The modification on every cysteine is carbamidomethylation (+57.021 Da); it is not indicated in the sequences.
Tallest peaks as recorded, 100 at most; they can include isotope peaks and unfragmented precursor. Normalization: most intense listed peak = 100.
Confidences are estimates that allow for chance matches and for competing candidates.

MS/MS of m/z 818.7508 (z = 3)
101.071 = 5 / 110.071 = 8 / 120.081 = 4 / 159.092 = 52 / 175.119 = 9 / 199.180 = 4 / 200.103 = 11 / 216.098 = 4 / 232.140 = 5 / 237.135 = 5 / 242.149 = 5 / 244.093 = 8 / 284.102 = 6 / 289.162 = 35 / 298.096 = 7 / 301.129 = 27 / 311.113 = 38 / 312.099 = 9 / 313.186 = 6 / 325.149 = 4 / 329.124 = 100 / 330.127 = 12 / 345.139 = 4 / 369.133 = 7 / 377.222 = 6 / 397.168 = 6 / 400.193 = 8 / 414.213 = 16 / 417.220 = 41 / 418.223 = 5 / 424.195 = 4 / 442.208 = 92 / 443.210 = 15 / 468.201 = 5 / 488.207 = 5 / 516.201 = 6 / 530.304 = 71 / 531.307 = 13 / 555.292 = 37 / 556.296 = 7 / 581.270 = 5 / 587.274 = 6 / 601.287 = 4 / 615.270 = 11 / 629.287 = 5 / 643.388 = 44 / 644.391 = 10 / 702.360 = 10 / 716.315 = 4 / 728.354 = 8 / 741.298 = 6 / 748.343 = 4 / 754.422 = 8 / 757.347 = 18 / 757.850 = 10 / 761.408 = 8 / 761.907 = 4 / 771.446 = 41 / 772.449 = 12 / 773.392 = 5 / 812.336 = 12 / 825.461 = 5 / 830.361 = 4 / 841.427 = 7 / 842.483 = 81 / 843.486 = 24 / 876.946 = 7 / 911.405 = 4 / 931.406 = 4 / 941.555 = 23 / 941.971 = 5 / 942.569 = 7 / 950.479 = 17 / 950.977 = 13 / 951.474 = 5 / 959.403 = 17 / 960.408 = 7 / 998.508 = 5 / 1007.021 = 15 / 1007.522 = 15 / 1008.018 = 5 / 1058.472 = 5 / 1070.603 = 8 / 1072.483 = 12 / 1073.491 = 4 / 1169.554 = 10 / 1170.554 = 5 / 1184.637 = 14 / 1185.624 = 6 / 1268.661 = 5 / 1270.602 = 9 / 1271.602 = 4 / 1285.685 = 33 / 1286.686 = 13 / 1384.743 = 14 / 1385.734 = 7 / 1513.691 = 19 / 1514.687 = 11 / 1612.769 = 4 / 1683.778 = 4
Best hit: [+27.9949]-NWLLFACHVTNEVAQLIQGGR (85%)
Modifications: formylation on the N-terminus
Formula: C109H168N32O31S
Matched intensity: 88%
From protein: Mitochondrial pyruvate carrier 1 (Mpc1, P63030)
Location: 77-97
Order not shown by the fragments: N1-W2
Identified fragments:
101.071  imm. Q
110.071  imm. H
120.081  imm. F
159.092  imm. W
175.119  y1
200.103  int AQ
216.098  int TN
232.140  y2
237.135  int HV
242.149  int QL
244.093  int NE
289.162  y3
298.096  int CH
301.129  a2
311.113  b2-H2O
312.099  b2-NH3
313.186  int AQL
329.124  b2
330.127  b2 isotope
345.139  int TNE
369.133  int ACH
397.168  int CHV
400.193  y4-NH3
414.213  a3
417.220  y4
418.223  y4 isotope
424.195  b3-H2O
442.208  b3
443.210  b3 isotope
468.201  int ACHV
516.201  int FACH
530.304  y5
531.307  y5 isotope
555.292  b4
556.296  b4 isotope
643.388  y6
644.391  y6 isotope
702.360  b5
748.343  b12-H2O++
754.422  y7-NH3
757.347  b12++
757.850  b12++ isotope
761.408  y14++
761.907  y14++ isotope
771.446  y7
772.449  y7 isotope
773.392  b6
825.461  y8-NH3
841.427  y15++
842.483  y8
843.486  y8 isotope
876.946  y16++
941.555  y9
941.971  y17-NH3++
950.479  y17++
950.977  y17++ isotope
951.474  y17++ 2nd isotope
998.508  y18-NH3++
1007.021  y18++
1007.522  y18++ isotope
1008.018  y18++ 2nd isotope
1070.603  y10
1169.554  b9
1170.554  b9 isotope
1184.637  y11
1268.661  y12-NH3
1270.602  b10
1271.602  b10 isotope
1285.685  y12
1286.686  y12 isotope
1384.743  y13
1513.691  b12
1514.687  b12 isotope
1612.769  b13
1683.778  b14

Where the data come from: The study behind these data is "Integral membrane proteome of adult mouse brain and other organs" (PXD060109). The material is from Mus musculus. Recorded for this sample: genotype: wild type; material: heart; extract: integral membrane fraction (carbonate-extracted); time: adult. Proteolytic enzyme: trypsin.